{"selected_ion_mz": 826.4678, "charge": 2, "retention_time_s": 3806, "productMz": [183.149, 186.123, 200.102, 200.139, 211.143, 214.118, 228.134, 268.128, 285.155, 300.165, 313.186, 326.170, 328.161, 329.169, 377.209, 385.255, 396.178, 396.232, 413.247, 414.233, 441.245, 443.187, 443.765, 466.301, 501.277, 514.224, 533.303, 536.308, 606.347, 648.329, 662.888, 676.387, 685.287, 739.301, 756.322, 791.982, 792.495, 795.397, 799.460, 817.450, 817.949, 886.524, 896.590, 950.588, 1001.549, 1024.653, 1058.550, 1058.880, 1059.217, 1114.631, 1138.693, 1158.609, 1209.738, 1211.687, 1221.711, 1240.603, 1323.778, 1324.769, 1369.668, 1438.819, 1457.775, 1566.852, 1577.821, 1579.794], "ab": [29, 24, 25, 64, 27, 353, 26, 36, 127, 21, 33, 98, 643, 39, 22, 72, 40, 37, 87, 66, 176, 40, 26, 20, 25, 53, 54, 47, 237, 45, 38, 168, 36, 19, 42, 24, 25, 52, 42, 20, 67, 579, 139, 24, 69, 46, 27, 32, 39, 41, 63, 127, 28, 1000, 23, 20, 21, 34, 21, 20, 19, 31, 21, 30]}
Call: (+43.01)-AVNIPLDPLPGHPLR [secure]
Molecular formula: C75H122N22O20
Calculated mass: 1650.9206 Da
Bonds covered: 8 of 14
Protein's organism: Homo sapiens
Observed mass: 1650.921 Da
Residues the ladder does not order: A1-V2, P8-L9, P10-H12, P13-R15
Interpreted peaks:
internal IP-CO 183.15
a_2 186.12
internal NI-CO 200.14
internal IP 211.14
b_2 214.12
internal NI 228.13
a_3 300.17
internal PLD 326.17
b_3 328.16
y_3 385.26
a_4 413.25
b_4 441.25
y_8(2+) 443.77
y_9(2+) 501.28
internal PLDPL 536.31
y_11(2+) 606.35
y_12(2+) 662.89
y_6 676.39
p-NH3(2+) 817.95
y_8 886.52
y_9 1001.55
y_10 1114.63
y_11 1211.69
y_12 1324.77
y_13 1438.82

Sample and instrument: This one is from Homo sapiens. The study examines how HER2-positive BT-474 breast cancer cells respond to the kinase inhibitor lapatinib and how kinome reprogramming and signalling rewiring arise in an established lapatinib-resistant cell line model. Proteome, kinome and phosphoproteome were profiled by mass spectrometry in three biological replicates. BT-474 cell lysates digested; full proteome fractionated by hydrophilic strong anion exchange (24 fractions) and phosphopeptides enriched and fractionated (4 fractions); LC-MS/MS on a Q Exactive. Sample details: strain: BT-474; material: cultured breast cancer cells; extract: full proteome, hydrophilic strong anion exchange fractionation; fraction: 4. Proteolysis was carried out with trypsin. Fragment ions were generated by HCD.